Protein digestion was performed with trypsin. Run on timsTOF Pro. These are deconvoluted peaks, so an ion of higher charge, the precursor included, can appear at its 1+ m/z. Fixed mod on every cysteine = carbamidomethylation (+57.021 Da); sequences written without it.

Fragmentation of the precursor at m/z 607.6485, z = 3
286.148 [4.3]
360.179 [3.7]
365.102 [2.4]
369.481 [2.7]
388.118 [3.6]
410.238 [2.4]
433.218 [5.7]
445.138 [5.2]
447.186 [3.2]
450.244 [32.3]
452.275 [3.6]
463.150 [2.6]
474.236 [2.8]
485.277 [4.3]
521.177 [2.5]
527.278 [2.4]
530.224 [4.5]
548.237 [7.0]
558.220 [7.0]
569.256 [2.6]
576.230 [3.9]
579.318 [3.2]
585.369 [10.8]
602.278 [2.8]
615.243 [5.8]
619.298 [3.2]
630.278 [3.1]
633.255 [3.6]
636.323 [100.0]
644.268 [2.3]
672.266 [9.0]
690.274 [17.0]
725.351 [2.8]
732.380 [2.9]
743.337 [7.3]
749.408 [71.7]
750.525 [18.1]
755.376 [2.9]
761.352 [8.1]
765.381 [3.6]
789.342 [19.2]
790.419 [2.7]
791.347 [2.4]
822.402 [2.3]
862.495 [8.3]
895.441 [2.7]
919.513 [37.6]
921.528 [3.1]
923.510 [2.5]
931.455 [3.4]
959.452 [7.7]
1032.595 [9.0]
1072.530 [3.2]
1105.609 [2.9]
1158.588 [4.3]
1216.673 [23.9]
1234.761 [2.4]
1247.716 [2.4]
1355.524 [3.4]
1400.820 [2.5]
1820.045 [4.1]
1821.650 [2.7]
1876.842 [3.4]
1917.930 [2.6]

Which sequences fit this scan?
EEM(ox)GIGGVLGLLWFQR (99%)

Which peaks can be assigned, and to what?
286.148,y2-NH3
388.118,b3-H2O
433.218,y3-NH3
445.138,b4-H2O
447.186,EM(ox)GI internal
450.244,y3
463.150,b4
548.237,a5
558.220,b5-H2O
569.256,b6-CH4SO
576.230,b5
615.243,b6-H2O
619.298,y4-NH3
633.255,b6
636.323,y4
672.266,b7-H2O
690.274,b7
732.380,y5-NH3
749.408,y5
761.352,a8
789.342,b8
862.495,y6
919.513,y7
931.455,a10
959.452,b10
1032.595,y8
1072.530,b11

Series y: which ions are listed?
y3, y4, y5, y6, y7 and y8.

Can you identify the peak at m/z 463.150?
m/z 463.150 is b4: the first 4 residues (EEMG), charge 1+.